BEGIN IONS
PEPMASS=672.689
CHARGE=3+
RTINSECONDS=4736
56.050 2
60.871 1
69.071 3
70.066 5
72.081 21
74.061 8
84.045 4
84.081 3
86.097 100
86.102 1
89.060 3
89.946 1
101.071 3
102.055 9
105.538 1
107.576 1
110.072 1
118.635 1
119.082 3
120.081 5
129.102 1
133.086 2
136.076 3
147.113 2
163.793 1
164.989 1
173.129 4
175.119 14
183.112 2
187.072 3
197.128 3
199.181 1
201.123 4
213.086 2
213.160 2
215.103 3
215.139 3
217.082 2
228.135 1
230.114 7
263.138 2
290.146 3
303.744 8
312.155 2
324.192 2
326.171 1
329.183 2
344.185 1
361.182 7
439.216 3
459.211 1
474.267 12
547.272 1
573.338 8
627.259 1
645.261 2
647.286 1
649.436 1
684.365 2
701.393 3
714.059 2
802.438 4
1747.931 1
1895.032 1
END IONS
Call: LSEEGELTELITQVIADR
Confidence: confident
Modified residues: none; Calculated monoisotopic mass: 2015.0423 Da; Intensity explained: 75%; Cleavages seen: 9 of 17; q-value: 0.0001; Source protein: DNA mismatch repair protein MutL (mutL, A0ABN9YN84); Position in protein: 308-325; Protein's organism: Fructobacillus tropaeoli; Residues the ladder does not order: L1-S2, G5-I11
Peak assignments: [(86.097, "imm L/I"), (72.081, "imm V"), (175.119, "y1"), (474.267, "y4"), (102.055, "imm E"), (573.338, "y5"), (74.061, "imm T"), (361.182, "y3"), (230.114, "internal-TQ"), (802.438, "y7"), (201.123, "b2"), (84.045, "imm E-18"), (173.129, "a2"), (290.146, "y2"), (701.393, "y6"), (101.071, "imm Q"), (215.139, "internal-LT"), (187.072, "internal-EG"), (197.128, "internal-LT-18"), (312.155, "b3-18"), (684.365, "y6-17"), (329.183, "internal-TQV"), (213.160, "internal-VI"), (217.082, "internal-SE"), (183.112, "b2-18"), (228.135, "internal-QV"), (459.211, "b4"), (627.259, "b6-18")]

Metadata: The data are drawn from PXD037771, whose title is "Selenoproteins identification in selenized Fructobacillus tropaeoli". The sample was sourced from Fructobacillus tropaeoli. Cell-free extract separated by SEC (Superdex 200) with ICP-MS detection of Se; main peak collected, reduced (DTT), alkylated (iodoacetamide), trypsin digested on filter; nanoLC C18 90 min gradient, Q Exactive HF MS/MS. Conditions of this sample: strain: CRL 2034; material: cell-free extract; medium: MRSf; time: 24 h growth; extract: size-exclusion chromatography selenium peak fraction, trypsin digest. Digestion was done with trypsin. Spectra were recorded on Q Exactive HF using HCD fragmentation.